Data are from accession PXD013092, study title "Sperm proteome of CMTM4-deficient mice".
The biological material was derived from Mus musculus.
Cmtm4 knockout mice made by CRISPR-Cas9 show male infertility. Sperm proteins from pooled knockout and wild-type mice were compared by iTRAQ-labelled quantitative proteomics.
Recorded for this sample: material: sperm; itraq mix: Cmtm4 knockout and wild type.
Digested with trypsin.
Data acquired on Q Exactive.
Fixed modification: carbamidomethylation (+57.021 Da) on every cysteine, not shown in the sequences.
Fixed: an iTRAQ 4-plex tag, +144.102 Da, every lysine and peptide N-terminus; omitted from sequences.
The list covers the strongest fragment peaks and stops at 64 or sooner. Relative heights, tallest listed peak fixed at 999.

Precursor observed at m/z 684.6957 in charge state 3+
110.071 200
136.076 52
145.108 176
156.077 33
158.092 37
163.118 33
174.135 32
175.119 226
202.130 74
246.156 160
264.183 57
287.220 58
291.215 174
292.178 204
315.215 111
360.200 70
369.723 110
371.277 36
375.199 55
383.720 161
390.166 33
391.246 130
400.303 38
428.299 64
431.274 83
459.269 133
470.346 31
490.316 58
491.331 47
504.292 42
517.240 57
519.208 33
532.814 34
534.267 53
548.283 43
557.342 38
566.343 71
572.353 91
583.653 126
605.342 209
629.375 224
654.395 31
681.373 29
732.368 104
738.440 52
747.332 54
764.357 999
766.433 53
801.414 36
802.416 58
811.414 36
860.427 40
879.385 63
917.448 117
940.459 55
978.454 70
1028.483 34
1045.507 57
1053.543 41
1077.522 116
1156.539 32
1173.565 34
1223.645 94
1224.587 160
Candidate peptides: {"TNVLGHLQQGGAPTPFDR": 0.99}
Mods: only the fixed ones
Calculated mass: 2051.0670 Da
Bond coverage: 13 of 17
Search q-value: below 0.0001
From protein: ATP-dependent 6-phosphofructokinase, liver type (Pfkl, P12382)
Protein positions: 655-672
Species: Mus musculus
Stretches of unproven order: G11-A12, P13-T14, P15-D17
Assignments:
imm. H	110.071
intact tag	145.108
y1-NH3	158.092
y1	175.119
b1	246.156
b2	360.200
b6++	383.720
a3	431.274
b3	459.269
b8++	504.292
y4-NH3	517.240
y4	534.267
b4	572.353
b5	629.375
y6	732.368
a6	738.440
b6	766.433
y8	860.427
y9	917.448
y10-NH3	1028.483
y10	1045.507
y11-NH3	1156.539
y11	1173.565